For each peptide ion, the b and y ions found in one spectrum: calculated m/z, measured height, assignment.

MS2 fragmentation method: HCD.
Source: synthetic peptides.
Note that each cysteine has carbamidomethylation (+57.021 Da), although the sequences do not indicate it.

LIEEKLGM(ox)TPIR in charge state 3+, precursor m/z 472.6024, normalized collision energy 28
> 175.119	54 (y1)
> 227.175	228 (b2)
> 385.256	98 (y3)
> 466.273	261 (y8++)
> 486.303	76 (y4)
> 530.795	217 (y9++)
> 595.316	999 (y10++)
> 613.356	11 (b5)
> 633.339	33 (y5)
> 651.858	434 (y11++)
> 690.360	369 (y6)
> 803.444	304 (y7)
> 931.539	54 (y8)

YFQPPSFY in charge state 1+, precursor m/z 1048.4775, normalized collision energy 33
> 311.139	20 (b2)
> 329.150	50 (y2)
> 416.182	10 (y3)
> 439.198	20 (b3)
> 513.234	150 (y4)
> 610.287	999 (y5)
> 720.335	50 (b6)
> 867.404	10 (b7)

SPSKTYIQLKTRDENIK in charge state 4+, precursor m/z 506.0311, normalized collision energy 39
> 147.113	999 (y1)
> 185.092	599 (b2)
> 260.197	280 (y2)
> 272.124	110 (b3)
> 309.658	90 (y5++)
> 372.884	30 (y9+++)
> 374.240	140 (y3)
> 400.219	130 (b4)
> 438.233	160 (y7++)
> 453.265	130 (y11+++)
> 501.267	170 (b5)
> 502.280	430 (y8++)
> 503.282	220 (y4)
> 507.619	30 (y12+++)
> 541.302	140 (y13+++)
> 549.962	20 (b14+++)
> 558.822	579 (y9++)
> 584.000	60 (y14+++)
> 587.976	20 (b15+++)
> 613.011	140 (y15+++)
> 618.309	100 (y5)
> 622.852	470 (y10++)
> 624.353	30 (b11++)
> 645.362	40 (y16+++)
> 664.330	230 (b6)
> 679.394	310 (y11++)
> 760.925	240 (y12++)
> 774.410	60 (y6)
> 777.414	100 (b7)
> 811.449	410 (y13++)
> 875.458	250 (y7)
> 881.460	30 (b15++)
> 905.473	40 (b8)
> 919.013	40 (y15++)
> 1003.553	220 (y8)
> 1116.637	160 (y9)
> 1244.696	110 (y10)
> 1357.780	30 (y11)

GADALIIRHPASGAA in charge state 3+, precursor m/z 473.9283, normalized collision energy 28
> 129.066	80 (b2)
> 161.092	50 (y2)
> 244.093	30 (b3)
> 315.130	40 (b4)
> 474.275	999 (b9++)
> 496.785	50 (y10++)
> 541.298	30 (b6)
> 553.327	60 (y11++)
> 558.320	50 (b11++)
> 588.846	80 (y12++)
> 601.836	90 (b12++)
> 630.346	190 (b13++)
> 646.359	310 (y13++)
> 665.865	220 (b14++)
> 879.480	30 (y9)
> 947.542	50 (b9)

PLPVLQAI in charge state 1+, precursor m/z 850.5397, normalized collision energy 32
> 132.102	80 (y1)
> 211.144	579 (b2)
> 308.197	430 (b3)
> 331.198	240 (y3)
> 407.265	999 (b4)
> 444.282	130 (y4)
> 520.349	450 (b5)
> 640.403	919 (y6)
> 648.408	440 (b6)
> 719.445	330 (b7)

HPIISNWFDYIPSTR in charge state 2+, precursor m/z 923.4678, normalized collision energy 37
> 175.119	240 (y1)
> 235.119	999 (b2)
> 276.167	40 (y2)
> 348.203	150 (b3)
> 363.199	40 (y3)
> 460.251	609 (y4)
> 461.287	50 (b4)
> 573.336	100 (y5)
> 662.362	20 (b6)
> 736.399	839 (y6)
> 851.426	160 (y7)
> 998.494	240 (y8)
> 1110.537	20 (b9)
> 1184.573	210 (y9)
> 1298.616	150 (y10)
> 1385.648	470 (y11)
> 1498.733	490 (y12)
> 1611.817	200 (y13)
> 1708.869	160 (y14)

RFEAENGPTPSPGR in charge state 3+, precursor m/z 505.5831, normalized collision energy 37
> 165.100	20 (y3++)
> 175.119	90 (y1)
> 232.140	20 (y2)
> 257.143	100 (y5++)
> 304.177	40 (b2)
> 329.193	260 (y3)
> 356.193	20 (y7++)
> 374.175	10 (b6++)
> 402.685	50 (b7++)
> 416.225	220 (y4)
> 433.219	150 (b3)
> 504.257	200 (b4)
> 513.278	999 (y5)
> 614.326	120 (y6)
> 633.299	320 (b5)
> 711.378	110 (y7)
> 747.342	140 (b6)
> 768.400	30 (y8)
> 804.363	260 (b7)
> 1002.464	20 (b9)

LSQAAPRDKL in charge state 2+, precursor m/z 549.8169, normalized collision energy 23
> 201.123	100 (b2)
> 260.197	60 (y2)
> 329.182	150 (b3)
> 400.219	230 (b4)
> 449.759	739 (y8++)
> 471.256	250 (b5)
> 484.270	270 (b9++)
> 493.275	999 (y9++)
> 568.309	70 (b6)
> 628.378	769 (y5)
> 699.415	470 (y6)
> 770.452	619 (y7)
> 839.437	90 (b8)
> 898.510	160 (y8)
> 967.532	20 (b9)
> 985.543	70 (y9)

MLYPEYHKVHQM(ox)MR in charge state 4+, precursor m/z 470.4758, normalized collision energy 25
> 175.119	10 (y1)
> 227.101	30 (y3++)
> 245.132	140 (b2)
> 359.660	20 (y5++)
> 408.195	20 (b3)
> 409.194	20 (y6++)
> 415.871	40 (y9+++)
> 453.195	20 (y3)
> 458.885	10 (y10+++)
> 473.241	30 (y7++)
> 491.236	999 (y11+++)
> 541.771	60 (y8++)
> 545.590	909 (y12+++)
> 581.253	20 (y4)
> 583.285	90 (y13+++)
> 623.303	110 (y9++)
> 687.824	90 (y10++)
> 718.312	20 (y5)
> 736.350	400 (y11++)